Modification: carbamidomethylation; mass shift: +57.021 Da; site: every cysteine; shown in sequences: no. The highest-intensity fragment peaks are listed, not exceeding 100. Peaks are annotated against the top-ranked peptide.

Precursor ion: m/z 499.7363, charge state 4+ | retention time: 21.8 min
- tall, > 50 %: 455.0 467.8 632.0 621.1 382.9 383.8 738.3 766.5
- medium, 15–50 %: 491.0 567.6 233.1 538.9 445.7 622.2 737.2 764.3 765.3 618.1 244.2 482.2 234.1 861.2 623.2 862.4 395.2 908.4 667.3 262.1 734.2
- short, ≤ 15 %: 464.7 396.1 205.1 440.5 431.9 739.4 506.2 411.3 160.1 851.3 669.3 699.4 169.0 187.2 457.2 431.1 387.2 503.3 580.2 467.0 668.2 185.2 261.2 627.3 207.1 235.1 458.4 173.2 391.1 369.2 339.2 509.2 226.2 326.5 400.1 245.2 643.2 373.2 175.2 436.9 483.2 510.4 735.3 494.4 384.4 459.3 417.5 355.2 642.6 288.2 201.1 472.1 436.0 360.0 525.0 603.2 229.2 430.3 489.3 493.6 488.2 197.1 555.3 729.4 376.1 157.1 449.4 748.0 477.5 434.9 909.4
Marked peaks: b_8²⁺ 455.0, b_12²⁺ 632.0, y_5 621.1, b_6²⁺ or b_3 382.9, b_11²⁺ 567.6, b_10²⁺ 538.9, y_5 iso1 622.2, b_6 764.3, b_8 908.4, y_2 262.1, y_6 734.2, y_4 506.2, b_7²⁺ 411.3, b_9²⁺ 503.3, b_5 627.3, y_3 391.1, y_6 iso1 735.3, a_3 355.2, y_5-H2O 603.2, b_8 iso1 909.4
Match: RILEDHGSPAGEIDDEDK
Confidence in the match: secure
Mods: none
Chemical formula: C82H130N24O34
Mass error: -1.0 ppm
Cleavages seen: 12 of 17
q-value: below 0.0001
Protein: Pericentriolar material 1 protein (PCM1, Q15154)
Location: 1723-1740
Taxon: Homo sapiens
Measured neutral mass: 1994.916 Da

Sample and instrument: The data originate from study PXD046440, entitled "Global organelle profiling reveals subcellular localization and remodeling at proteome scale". Species in the dataset: Homo sapiens and Human coronavirus OC43. The sample: strain: HEK293; material: cells. The proteins were cleaved with trypsin. Acquired on Orbitrap Fusion Lumos with HCD. Low-resolution MS/MS; allow 0.5 m/z on fragment masses.